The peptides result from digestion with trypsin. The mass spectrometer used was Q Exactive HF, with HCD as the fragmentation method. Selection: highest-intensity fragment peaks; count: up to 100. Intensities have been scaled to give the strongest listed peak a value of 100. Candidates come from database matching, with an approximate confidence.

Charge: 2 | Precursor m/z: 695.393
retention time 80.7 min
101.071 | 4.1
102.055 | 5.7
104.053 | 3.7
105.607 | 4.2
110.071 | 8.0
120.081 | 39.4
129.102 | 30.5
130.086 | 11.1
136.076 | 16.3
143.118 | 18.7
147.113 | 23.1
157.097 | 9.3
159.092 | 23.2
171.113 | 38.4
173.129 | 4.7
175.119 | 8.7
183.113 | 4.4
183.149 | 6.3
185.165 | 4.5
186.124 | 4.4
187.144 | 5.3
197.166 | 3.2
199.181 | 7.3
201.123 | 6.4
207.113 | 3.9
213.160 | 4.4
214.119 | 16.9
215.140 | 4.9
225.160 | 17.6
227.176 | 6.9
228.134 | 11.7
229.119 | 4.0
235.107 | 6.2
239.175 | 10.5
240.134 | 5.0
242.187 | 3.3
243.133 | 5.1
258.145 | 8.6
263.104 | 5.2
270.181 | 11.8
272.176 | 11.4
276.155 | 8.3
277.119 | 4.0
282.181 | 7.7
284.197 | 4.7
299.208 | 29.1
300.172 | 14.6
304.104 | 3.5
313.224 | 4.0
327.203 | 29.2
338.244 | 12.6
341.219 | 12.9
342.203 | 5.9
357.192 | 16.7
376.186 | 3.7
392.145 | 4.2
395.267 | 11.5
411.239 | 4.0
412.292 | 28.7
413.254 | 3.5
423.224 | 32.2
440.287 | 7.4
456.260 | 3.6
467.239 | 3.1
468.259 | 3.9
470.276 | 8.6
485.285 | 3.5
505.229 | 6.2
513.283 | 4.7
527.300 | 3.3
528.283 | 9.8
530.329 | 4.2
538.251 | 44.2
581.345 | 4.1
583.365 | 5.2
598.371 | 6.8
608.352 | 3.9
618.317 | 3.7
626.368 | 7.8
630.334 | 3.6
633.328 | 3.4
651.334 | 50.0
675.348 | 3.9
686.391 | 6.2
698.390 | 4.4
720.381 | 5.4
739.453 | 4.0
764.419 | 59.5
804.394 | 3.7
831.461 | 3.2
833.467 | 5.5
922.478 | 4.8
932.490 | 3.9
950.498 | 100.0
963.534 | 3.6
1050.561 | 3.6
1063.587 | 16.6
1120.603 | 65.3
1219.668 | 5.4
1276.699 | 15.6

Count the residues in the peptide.
12 amino acid residues.

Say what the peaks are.
102.06,imm. E
120.08,imm. F
129.10,y1-18
130.09,y1-17
143.12,a2
147.11,y1
157.10,internal-GV
159.09,imm. W
171.11,b2
199.18,internal-LL-28
201.12,internal-LD-28
214.12,internal-GVG
227.18,internal-LL
229.12,internal-LD
235.11,internal-DF-28
242.19,a3
258.15,y2-18
263.10,internal-DF
270.18,b3
272.18,internal-LW-28
276.16,y2
277.12,internal-FE
299.21,a4
300.17,internal-LW
327.20,b4
342.20,internal-LLD
357.19,internal-GLW
376.19,internal-LDF
392.15,internal-DFE
412.29,a5
413.25,internal-LWL
423.22,y3
440.29,b5
456.26,internal-VGLW
467.24,y7-17(2+)
470.28,internal-GLWL
505.23,internal-LDFE
528.28,internal-WLLD
538.25,y4
598.37,a6
608.35,b6-18
626.37,b6
630.33,y11-17(2+)
633.33,y5-18
651.33,y5
686.39,parent-18(2+)
739.45,b7
764.42,y6
932.49,y7-18
950.50,y7
1063.59,y8
1120.60,y9
1219.67,y10
1276.70,y11

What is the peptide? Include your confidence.
LGVGLWLLDFEK
Chance of being right: 99%